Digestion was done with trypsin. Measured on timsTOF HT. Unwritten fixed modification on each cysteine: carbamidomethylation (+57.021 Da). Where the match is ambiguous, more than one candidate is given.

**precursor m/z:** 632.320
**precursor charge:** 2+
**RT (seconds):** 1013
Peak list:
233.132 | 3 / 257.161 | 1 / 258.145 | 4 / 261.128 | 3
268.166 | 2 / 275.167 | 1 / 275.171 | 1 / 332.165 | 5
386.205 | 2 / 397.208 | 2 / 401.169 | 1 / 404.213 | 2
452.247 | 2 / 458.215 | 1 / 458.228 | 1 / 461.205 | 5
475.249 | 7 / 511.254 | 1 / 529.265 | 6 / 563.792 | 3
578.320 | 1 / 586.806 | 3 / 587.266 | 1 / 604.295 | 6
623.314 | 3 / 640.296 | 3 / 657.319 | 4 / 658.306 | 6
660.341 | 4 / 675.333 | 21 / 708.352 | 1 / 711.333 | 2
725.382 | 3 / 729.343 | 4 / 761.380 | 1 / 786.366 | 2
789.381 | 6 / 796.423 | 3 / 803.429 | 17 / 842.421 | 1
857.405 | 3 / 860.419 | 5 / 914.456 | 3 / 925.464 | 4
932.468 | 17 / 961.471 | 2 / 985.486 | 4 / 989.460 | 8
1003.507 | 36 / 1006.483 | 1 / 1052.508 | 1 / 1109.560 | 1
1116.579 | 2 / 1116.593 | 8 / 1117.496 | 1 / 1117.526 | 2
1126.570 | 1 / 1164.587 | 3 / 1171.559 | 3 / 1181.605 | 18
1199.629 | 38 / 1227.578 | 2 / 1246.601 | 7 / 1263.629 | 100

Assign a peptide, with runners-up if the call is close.
M(+15.99)LAEKAEAEQK
How sure: 99%

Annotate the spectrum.
ion	m/z
a2	233.132
y2-H2O	257.161
y2-NH3	258.145
b2	261.128
b3-CH4SO	268.166
y2	275.171
b3	332.165
y3-H2O	386.205
b4-CH4SO	397.208
AEAE internal	401.169
y3	404.213
y4-NH3	458.228
b4	461.205
y4	475.249
y5-NH3	587.266
y5	604.295
p-H2O^2+	623.314
y6-H2O	657.319
y6-NH3	658.306
b6	660.341
y6	675.333
b7-CH4SO	725.382
b7	789.381
b8-CH4SO	796.423
y7	803.429
b8	860.419
y8-H2O	914.456
b9-CH4SO	925.464
y8	932.468
a9	961.471
y9-H2O	985.486
b9	989.460
y9	1003.507
y10	1116.593
b10	1117.526
p	1263.629

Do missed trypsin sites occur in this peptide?
No cut occurred after K5, so the count is 1.

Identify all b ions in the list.
b2, b3, b4, b6, b7, b8, b9 and b10.